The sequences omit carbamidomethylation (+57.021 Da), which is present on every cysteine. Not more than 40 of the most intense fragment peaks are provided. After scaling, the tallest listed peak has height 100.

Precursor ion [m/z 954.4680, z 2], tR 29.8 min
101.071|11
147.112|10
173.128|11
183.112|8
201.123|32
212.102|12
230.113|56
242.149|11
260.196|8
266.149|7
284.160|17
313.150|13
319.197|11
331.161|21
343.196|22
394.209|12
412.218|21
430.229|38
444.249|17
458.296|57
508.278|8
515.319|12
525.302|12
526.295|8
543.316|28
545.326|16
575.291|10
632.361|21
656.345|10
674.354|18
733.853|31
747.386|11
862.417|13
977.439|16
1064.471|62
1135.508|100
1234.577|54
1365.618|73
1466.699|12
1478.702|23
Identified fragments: 1135.51 y_11 | 1365.62 y_13 | 1064.47 y_10 | 458.30 y_4 | 230.11 internal TQ | 1234.58 y_12 | 430.23 b_4 | 201.12 b_2 | 543.32 b_5 | 1478.70 y_14 | 343.20 internal TQI | 632.36 y_6 | 412.22 b_4-H2O | 331.16 internal TTQ | 674.35 b_6 | 284.16 b_3-H2O | 545.33 y_5 | 977.44 y_9 | 862.42 y_8 | 313.15 internal TTQ-H2O | 525.30 b_5-H2O | 212.10 internal TQ-H2O | 515.32 a_5 | 747.39 y_7 | 242.15 internal QI | 173.13 a_2 | 101.07 immonium Q | 656.35 b_6-H2O | 147.11 y_1 | 183.11 b_2-H2O | 260.20 y_2
Match: VTTQIMVASDDDSSPTLK (near certain, 99%)
Mods: none
Chemical formula: C79H134N20O32S
Precursor mass error: +1.1 ppm
Share of listed intensity explained: 88%
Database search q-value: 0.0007
Cleavage: one end was not made by the enzyme
Order not fixed by the main ion series: V1-T2, T3-Q4, P15-T16

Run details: The sample derives from Arabidopsis thaliana. Protease: trypsin. How were the spectra acquired? On LTQ, using HCD.